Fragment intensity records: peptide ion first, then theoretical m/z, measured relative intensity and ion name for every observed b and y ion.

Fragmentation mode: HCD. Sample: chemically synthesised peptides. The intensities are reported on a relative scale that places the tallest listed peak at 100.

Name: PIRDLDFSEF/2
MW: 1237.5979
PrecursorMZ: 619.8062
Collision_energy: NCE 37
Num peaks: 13
166.086 50 y1+
211.144 10 b2+
298.182 5 b5++
355.695 22 b6++
367.245 6 b3+
429.229 2 b7++
472.745 2 b8++
482.272 11 b4+
595.356 6 b5+
710.383 100 b6+
857.452 21 b7+
944.484 16 b8+
1073.526 12 b9+

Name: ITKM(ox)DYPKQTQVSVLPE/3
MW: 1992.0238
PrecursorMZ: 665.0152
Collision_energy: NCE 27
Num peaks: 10
215.139 1 b2+
245.113 100 y2+
358.197 5 y3+
605.296 2 b5+
675.840 2 b11++
725.374 4 b12++
768.360 8 b6+
768.890 7 b13++
818.424 16 b14++
874.966 17 b15++

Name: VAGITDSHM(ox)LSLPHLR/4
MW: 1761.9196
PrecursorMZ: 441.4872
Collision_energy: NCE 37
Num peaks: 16
171.113 37 b2+
175.119 28 y1+
213.135 8 y3++
228.134 8 b3+
261.661 21 y4++
288.203 14 y2+
425.262 19 y3+
522.315 100 y4+
560.308 7 y9++
603.824 5 y10++
635.399 16 y5+
661.338 1 y11++
711.862 5 y12++
722.431 37 y6+
835.515 38 y7+
982.550 8 y8+

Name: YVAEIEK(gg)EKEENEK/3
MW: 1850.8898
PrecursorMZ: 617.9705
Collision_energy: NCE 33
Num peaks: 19
147.113 6 y1+
263.139 19 b2+
276.155 4 y2+
334.176 3 b3+
390.198 5 y3+
519.241 5 y4+
574.283 8 y8++
638.804 14 y9++
648.284 7 y5+
667.335 2 b10++
695.346 28 y10++
759.868 12 y11++
776.378 7 y6+
795.386 100 y12++
844.921 10 y13++
905.421 8 y7+
1147.559 10 y8+
1276.602 7 y9+
1389.686 2 y10+

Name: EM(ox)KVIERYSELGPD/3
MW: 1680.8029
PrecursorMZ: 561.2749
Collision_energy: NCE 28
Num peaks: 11
231.098 100 y2+
277.085 4 b2+
288.119 36 y3+
401.203 3 y4+
504.249 1 b4+
576.790 2 b9++
639.322 1 y11++
641.311 19 b10++
697.853 19 b11++
703.370 8 y12++
726.364 54 b12++

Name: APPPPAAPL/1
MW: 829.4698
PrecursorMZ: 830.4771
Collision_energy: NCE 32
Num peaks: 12
169.097 18 b2+
229.155 8 y2+
266.150 19 b3+
300.192 3 y3+
363.203 24 b4+
460.255 6 b5+
468.282 7 y5+
531.293 16 b6+
565.334 60 y6+
602.330 35 b7+
662.387 100 y7+
759.440 31 y8+

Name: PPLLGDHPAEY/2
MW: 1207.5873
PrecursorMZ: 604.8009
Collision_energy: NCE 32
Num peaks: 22
182.081 10 y1+
195.113 7 b2+
308.197 10 b3+
311.124 10 y2+
365.698 38 b7++
382.161 4 y3+
414.224 22 b8++
421.281 8 b4+
449.743 70 b9++
478.302 4 b5+
479.214 48 y4+
514.264 87 b10++
556.275 27 y10++
593.329 23 b6+
616.273 5 y5+
730.388 100 b7+
788.321 10 y7+
898.478 8 b9+
901.405 23 y8+
1014.489 13 y9+
1027.521 4 b10+
1111.542 31 y10+

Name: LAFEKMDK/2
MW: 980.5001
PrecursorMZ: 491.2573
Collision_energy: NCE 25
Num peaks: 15
147.113 11 y1+
185.128 40 b2+
262.140 3 y2+
332.197 4 b3+
393.180 5 y3+
399.197 64 y6++
418.205 3 b7++
434.715 46 y7++
461.239 4 b4+
521.275 12 y4+
650.318 21 y5+
720.375 3 b6+
797.386 100 y6+
835.402 13 b7+
868.423 40 y7+

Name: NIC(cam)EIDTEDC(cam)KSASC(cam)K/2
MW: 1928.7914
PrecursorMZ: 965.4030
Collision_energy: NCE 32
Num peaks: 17
228.134 44 b2+
307.143 20 y2+
388.165 41 b3+
394.175 14 y3+
465.213 17 y4+
517.208 39 b4+
552.245 40 y5+
680.340 18 y6+
840.370 50 y7+
851.839 63 y14++
955.397 41 y8+
1084.440 29 y9+
1185.487 64 y10+
1300.514 100 y11+
1413.599 57 y12+
1542.641 32 y13+
1702.672 31 y14+

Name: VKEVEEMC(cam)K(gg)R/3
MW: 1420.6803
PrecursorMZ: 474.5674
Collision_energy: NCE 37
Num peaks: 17
175.119 44 y1+
228.171 18 b2+
289.147 2 y3++
354.668 2 y4++
357.213 31 b3+
417.257 29 y2+
456.282 5 b4+
577.287 100 y3+
585.324 9 b5+
624.292 6 b9++
661.813 5 y9++
708.328 53 y4+
714.367 12 b6+
837.371 34 y5+
966.413 26 y6+
1065.482 10 y7+
1194.524 7 y8+

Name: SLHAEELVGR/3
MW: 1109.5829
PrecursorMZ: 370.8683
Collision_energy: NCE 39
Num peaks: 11
175.119 72 y1+
201.123 3 b2+
232.140 90 y2+
331.209 100 y3+
338.182 59 b3+
409.219 27 b4+
444.293 16 y4+
538.262 18 b5+
573.336 3 y5+
667.305 8 b6+
773.415 2 y7+